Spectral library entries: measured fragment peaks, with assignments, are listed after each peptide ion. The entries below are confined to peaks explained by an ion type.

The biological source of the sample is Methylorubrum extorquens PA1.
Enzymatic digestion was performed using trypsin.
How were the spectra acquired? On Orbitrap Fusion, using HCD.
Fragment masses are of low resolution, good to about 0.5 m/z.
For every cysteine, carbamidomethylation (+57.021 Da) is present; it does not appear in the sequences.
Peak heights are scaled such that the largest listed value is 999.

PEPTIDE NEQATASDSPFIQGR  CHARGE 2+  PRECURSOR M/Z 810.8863
- (157.28, 427) <y1-H2O>
- (226.16, 506) <b2-H2O>
- (372.10, 890) <b3>
- (443.29, 579) <b4>
- (527.23, 367) <b5-NH3>
- (717.51, 999) <y6>
- (754.30, 574) <y14++>
- (802.34, 510) <p-H2O++>
- (804.54, 750) <y7>
- (919.66, 474) <y8>
- (1006.52, 550) <y9>
- (1077.61, 394) <y10>
- (1178.72, 453) <y11>
Estimated confidence: high, 99%

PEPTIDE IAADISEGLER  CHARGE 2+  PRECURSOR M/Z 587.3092
- (157.17, 803) <a2 or y1-H2O>
- (175.03, 765) <y1>
- (185.22, 999) <b2>
- (256.08, 393) <b3>
- (371.09, 405) <b4>
- (417.10, 363) <y3>
- (474.24, 542) <y4>
- (690.29, 610) <y6>
- (803.37, 587) <y7>
- (918.46, 699) <y8>
Estimated confidence: high, 99%

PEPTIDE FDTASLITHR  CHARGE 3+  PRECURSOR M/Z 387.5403
- (120.15, 999) <imm F>
- (175.07, 265) <y1>
- (262.99, 60) <b2>
- (312.12, 122) <y2>
- (396.22, 47) <y3-NH3>
- (413.22, 362) <y3>
- (414.29, 87) <y3 M+1>
- (416.24, 91) <b8-H2O++>
- (425.34, 41) <b8++>
- (508.28, 35) <y4-H2O>
- (526.30, 250) <y4>
- (527.35, 74) <y4 M+1>
- (639.44, 110) <y5>
- (640.56, 53) <y5 M+1>
- (726.51, 150) <y6>
- (797.52, 35) <y7>
Estimated confidence: high, 99%